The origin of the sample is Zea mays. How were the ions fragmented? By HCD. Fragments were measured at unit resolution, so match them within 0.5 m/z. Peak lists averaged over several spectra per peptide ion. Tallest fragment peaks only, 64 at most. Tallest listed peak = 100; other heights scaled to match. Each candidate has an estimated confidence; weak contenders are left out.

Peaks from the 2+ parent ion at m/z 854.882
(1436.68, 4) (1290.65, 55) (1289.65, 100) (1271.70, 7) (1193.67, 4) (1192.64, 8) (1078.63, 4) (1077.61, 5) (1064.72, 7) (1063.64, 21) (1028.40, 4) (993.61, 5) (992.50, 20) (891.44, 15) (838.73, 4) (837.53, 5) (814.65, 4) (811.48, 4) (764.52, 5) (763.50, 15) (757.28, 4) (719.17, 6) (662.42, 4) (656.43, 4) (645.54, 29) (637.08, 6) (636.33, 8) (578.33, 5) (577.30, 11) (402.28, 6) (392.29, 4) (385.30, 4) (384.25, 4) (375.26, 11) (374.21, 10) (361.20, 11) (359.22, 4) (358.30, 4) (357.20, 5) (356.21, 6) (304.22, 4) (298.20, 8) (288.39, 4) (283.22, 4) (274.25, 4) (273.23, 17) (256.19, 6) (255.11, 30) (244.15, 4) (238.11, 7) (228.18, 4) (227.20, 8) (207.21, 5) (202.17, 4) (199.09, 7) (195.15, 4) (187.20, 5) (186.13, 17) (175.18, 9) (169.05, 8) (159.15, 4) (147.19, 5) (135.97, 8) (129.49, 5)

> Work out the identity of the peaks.
- 1289.65: y11
- 1290.65: y11 isotope
- 255.11: b3-H2O
- 645.54: y11++
- 1063.64: y9
- 992.50: y8
- 273.23: b3
- 186.13: b2
- 763.50: y6
- 891.44: y7
- 361.20: y3
- 577.30: y5
- 175.18: y1
- 636.33: y11-H2O++
- 1192.64: y10
- 169.05: b2-NH3
- 1064.72: y9 isotope
- 1271.70: y11-H2O
- 402.28: b4-H2O
- 578.33: y5 isotope
- 993.61: y8 isotope
- 764.52: y6 isotope
- 159.15: imm W
- 1193.67: y10 isotope
- 304.22: y2
- 392.29: a4
- 1436.68: y12

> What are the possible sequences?
ANSFPEATQWSEGER
Est. probability: 0.99

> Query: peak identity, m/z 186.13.
The peak at m/z 186.13 is assigned to b2, which represents the first 2 residues (AN), charge 1+.